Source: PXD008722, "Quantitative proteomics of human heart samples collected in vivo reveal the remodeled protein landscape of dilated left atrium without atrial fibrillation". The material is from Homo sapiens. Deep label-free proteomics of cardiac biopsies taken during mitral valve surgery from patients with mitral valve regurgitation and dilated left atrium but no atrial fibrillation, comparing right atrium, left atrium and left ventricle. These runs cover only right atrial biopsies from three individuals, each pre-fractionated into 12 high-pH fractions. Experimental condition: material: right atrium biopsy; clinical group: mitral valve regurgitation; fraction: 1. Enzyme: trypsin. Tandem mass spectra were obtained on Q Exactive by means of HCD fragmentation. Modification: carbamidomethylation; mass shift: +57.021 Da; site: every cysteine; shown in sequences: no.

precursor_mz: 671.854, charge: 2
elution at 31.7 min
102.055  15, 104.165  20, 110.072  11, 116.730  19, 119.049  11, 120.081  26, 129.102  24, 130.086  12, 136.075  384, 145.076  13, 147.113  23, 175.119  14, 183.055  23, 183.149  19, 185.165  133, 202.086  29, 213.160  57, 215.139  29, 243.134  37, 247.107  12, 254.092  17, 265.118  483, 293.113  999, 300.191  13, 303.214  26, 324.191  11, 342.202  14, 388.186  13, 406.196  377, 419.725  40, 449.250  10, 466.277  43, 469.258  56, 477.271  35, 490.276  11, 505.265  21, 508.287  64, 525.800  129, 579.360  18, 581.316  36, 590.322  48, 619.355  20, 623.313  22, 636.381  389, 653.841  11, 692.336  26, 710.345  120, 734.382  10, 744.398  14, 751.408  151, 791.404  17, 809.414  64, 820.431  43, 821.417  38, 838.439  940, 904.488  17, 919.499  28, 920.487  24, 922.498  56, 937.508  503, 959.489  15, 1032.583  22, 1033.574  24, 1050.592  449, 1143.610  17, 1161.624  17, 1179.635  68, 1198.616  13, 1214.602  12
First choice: YELVSDGLYRK
Assignment confidence: secure, 99%
Modifications: none; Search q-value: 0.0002; Taxon: Homo sapiens; Precursor neutral mass: 1341.693 Da; Residues whose order the peaks leave open: none
Fragment matches: immonium E (102.055), y1-H2O (129.102), y1-NH3 (130.086), immonium Y (136.075), y1 (147.113), int LV-CO (185.165), int LV (213.160), int EL-CO (215.139), int EL (243.134), a2 (265.118), b2 (293.113), int LVS (300.191), y2 (303.214), int ELV-H2O (324.191), int ELV (342.202), b3-H2O (388.186), b3 (406.196), y7(2+) (419.725), y3-NH3 (449.250), y3 (466.277), y8(2+) (469.258), a4 (477.271), int GLYR (490.276), b4 (505.265), y9(2+) (525.800), y4 (579.360), y10-H2O(2+) (581.316), y10(2+) (590.322), y5-NH3 (619.355), y5 (636.381), y6-NH3 (734.382), y6 (751.408), y7-H2O (820.431), y7-NH3 (821.417), y7 (838.439), y8-H2O (919.499), y8-NH3 (920.487), y8 (937.508), y9-H2O (1032.583), y9-NH3 (1033.574), y9 (1050.592), y10-H2O (1161.624), y10 (1179.635)